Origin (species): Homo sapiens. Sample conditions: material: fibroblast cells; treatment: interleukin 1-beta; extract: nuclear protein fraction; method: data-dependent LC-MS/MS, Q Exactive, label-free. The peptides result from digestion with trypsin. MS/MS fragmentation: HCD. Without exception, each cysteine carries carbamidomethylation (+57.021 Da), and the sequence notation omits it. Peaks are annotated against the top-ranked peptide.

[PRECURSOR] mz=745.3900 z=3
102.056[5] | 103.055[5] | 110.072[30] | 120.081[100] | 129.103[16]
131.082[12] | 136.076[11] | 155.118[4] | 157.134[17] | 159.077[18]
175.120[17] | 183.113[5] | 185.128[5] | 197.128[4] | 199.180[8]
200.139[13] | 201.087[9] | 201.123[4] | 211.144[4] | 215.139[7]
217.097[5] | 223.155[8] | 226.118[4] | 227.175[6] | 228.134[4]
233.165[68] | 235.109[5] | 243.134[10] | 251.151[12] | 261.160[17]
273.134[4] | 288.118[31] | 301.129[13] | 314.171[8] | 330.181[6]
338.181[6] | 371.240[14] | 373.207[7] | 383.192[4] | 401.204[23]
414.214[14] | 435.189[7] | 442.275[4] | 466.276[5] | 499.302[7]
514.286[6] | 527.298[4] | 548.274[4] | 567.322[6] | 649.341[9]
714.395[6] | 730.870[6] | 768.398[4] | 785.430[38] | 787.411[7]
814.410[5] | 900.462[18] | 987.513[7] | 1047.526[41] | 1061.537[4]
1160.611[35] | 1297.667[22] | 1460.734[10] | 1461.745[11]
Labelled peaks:
- y(1), 175.120
- y(2), 338.181
- y(3), 466.276
- y(4), 567.322
- y(5), 714.395
- y(6), 785.430
- y(7), 900.462
- y(8), 1047.526
- y(9), 1160.611
- y(10), 1297.667
- y(10)++, 649.341
- y(11), 1460.734
- y(11)++, 730.870
- y(12)++, 787.411
- y(16)++, 987.513
- b(2), 261.160
- b(5), 548.274
- y(6)-NH3, 768.398
- b(3)-H2O, 330.181
- a(2), 233.165
- SA-CO internal, 131.082
- SA internal, 159.077
- II-CO internal, 199.180
- AE internal, 201.087
- EI-CO internal, 215.139
- FS-H2O internal, 217.097
- HL-CO internal, 223.155
- II internal, 227.175
- FS internal, 235.109
- EI internal, 243.134
- HL internal, 251.151
- YH-CO internal, 273.134
- SAE internal, 288.118
- YH internal, 301.129
- AEI internal, 314.171
- SAEI internal, 401.204
- IYH internal, 414.214
- FSAE internal, 435.189
- IIYH internal, 527.298
- imm(E), 102.056
- imm(H), 110.072
- imm(F), 120.081
- imm(Y), 136.076
- y(11) 13C, 1461.745
Potential peptides:
* IFSAEIIYHLFDAFTKYR (confidence 99%)
PTMs: none
Molecular formula: C109H156N24O27
Measured neutral mass: 2233.148 Da